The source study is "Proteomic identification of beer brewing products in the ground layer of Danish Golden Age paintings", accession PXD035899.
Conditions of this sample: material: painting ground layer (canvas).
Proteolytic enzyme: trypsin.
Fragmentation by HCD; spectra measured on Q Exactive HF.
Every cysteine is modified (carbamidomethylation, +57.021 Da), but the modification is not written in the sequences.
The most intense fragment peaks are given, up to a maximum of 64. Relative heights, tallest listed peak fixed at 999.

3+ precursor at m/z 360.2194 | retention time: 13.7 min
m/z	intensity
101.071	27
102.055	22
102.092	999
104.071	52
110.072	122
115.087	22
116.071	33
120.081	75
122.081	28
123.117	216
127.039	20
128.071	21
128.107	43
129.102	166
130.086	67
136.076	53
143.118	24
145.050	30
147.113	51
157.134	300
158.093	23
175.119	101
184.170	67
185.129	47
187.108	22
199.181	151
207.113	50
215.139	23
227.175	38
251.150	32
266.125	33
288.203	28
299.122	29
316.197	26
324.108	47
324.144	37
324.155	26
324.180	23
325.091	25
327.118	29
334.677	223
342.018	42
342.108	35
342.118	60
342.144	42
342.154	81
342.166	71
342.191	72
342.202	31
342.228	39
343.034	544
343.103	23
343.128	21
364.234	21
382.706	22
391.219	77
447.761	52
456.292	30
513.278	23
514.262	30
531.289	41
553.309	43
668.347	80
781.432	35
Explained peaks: y1 at 147.113 | y4 at 531.289 | y5 at 668.347 | y5²⁺ at 334.677 | y6 at 781.432 | y6²⁺ at 391.219 | y7²⁺ at 447.761 | b2 at 185.129 | y1-H2O at 129.102 | y1-NH3 at 130.086 | y4-H2O at 513.278 | y4-NH3 at 514.262 | y6-NH3²⁺ at 382.706 | a2 at 157.134 | internal ILH at 364.234 | immonium Q at 101.071 | immonium H at 110.072
Leading candidate: AIILHQQQK (prob. 0.99)
Chemical formula: C48H83N15O13; Monoisotopic mass: 1077.6295 Da; Precursor mass error: +6.4 ppm; Matched intensity: 28%; Bonds covered: 5 of 8; Measured neutral mass: 1077.636 Da; Termini: one end was not made by the enzyme; Order taken from the database: A1-I2